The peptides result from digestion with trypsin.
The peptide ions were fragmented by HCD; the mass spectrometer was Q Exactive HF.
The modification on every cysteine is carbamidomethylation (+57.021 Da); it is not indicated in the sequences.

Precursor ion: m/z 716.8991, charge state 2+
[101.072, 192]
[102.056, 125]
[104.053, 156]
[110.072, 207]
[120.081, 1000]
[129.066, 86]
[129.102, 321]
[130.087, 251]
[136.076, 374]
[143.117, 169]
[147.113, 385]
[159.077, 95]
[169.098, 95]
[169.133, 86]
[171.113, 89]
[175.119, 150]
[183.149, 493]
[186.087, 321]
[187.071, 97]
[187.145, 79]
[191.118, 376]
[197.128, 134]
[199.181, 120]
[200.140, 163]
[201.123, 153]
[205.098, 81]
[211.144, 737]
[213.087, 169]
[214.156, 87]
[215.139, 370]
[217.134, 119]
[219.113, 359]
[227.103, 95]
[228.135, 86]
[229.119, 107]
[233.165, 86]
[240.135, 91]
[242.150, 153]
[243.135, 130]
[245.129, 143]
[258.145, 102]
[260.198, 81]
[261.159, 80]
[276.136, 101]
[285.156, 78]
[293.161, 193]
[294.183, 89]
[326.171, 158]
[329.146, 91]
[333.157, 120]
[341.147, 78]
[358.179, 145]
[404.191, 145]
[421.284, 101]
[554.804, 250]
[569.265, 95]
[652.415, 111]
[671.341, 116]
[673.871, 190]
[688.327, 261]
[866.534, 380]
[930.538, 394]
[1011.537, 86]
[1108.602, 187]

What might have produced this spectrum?
AFGQVPIM(ox)IEAIK
Confidence: 99%
Next best: n/a

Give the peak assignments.
immonium F 120.08 | y8 930.54 | y1 147.11 | y8-CH4SO 866.53 | a2 191.12 | b2 219.11 | y1-H2O 129.10 | y1-NH3 130.09 | immonium Q 101.07 | immonium M 104.05 | int. PIM(ox) 358.18 | b4 404.19 | immonium E 102.06 | int. FGQ 333.16 | int. PIM(ox)IEA 671.34 | b3 276.14 | y2 260.20 | int. GQV 285.16